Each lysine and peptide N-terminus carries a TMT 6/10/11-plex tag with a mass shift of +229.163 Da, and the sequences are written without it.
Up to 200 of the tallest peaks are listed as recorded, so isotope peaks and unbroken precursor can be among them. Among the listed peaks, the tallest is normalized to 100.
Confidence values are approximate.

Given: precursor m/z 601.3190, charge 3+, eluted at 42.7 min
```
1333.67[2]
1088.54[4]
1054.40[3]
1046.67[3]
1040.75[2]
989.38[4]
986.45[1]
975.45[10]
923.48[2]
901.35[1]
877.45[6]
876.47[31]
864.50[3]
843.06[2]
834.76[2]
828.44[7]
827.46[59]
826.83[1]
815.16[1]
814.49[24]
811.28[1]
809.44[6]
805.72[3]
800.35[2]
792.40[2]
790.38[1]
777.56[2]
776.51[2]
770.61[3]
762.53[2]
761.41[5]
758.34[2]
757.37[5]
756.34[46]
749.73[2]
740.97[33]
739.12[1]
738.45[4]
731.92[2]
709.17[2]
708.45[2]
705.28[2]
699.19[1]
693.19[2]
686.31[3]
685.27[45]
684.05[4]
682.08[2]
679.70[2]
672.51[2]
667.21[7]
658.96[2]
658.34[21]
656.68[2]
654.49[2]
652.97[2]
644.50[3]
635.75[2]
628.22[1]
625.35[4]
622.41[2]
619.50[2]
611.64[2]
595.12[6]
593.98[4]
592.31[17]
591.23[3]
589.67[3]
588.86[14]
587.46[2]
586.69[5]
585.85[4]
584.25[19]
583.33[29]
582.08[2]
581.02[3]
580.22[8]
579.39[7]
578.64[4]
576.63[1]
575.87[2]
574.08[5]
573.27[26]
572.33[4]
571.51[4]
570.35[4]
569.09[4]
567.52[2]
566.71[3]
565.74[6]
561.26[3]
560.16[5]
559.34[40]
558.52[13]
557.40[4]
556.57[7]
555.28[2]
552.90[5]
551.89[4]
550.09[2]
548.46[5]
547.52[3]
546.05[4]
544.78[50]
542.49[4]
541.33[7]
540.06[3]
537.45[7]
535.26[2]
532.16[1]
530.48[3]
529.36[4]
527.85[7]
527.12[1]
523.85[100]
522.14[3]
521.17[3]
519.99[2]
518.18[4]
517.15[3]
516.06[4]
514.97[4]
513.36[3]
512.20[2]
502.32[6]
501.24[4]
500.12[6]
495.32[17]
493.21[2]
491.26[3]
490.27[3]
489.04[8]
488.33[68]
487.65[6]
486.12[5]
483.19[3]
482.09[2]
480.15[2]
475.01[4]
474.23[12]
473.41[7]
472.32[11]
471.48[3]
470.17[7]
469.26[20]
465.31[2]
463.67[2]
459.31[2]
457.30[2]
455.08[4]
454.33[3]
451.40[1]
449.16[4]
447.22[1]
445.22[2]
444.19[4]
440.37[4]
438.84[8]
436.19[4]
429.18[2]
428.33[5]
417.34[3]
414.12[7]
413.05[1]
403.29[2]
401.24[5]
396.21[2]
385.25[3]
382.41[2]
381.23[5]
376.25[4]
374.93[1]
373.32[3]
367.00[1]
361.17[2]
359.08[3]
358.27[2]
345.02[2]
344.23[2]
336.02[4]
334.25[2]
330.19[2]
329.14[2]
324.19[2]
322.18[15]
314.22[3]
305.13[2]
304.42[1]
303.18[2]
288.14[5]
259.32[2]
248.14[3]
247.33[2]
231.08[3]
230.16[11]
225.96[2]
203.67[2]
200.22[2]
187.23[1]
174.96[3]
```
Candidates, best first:
* VVIGM(diox)DVAASEFFR | fair, 80%
Matched peaks:
ion	m/z
y2+	322.18
b1+	329.14
b2+	428.33
b2+ 13C	429.18
b6++	438.84
y3+	469.26
y3+ 13C	470.17
b7++	488.33
a3+	513.36
b8++	523.85
b3+	541.33
b9++	559.34
y4-H2O+	580.22
b11-H2O++	658.34
y5+	685.27
y5+ 13C	686.31
b12++	740.97
y6+	756.34
y6+ 13C	757.37
b5+	761.41
b5+ 13C	762.53
b13++	814.49
y7+	827.46
y7+ 13C	828.44
b6+	876.47
b6+ 13C	877.45
b7+	975.45
b8+	1046.67

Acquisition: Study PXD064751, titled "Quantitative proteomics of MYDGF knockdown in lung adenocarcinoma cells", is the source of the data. organism=Homo sapiens. Digestion: trypsin. How were the spectra acquired? On Orbitrap Fusion Lumos, using CID. Expect fragment mass errors of up to 0.5 m/z.